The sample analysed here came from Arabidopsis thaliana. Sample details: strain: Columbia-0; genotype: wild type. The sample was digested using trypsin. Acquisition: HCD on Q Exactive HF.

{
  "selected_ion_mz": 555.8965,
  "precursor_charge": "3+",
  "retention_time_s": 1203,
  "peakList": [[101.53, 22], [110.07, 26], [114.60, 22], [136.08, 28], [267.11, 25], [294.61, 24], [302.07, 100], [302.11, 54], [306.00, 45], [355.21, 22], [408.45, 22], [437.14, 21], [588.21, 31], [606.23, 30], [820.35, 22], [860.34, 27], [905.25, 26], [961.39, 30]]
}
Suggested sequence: EHSDHVTTSSDC(cam)YK
Reliability: high
Theoretical neutral mass: 1664.6737 Da; Share of listed intensity explained: 38%; Order taken from the database: E1-H2, S3-H5, T8-K14
Peaks accounted for:
immonium H: 110.07
immonium Y: 136.08
b2+: 267.11
b5-H2O++: 294.61
b5-H2O+: 588.21
b5+: 606.23
y7+: 860.34
y8+: 961.39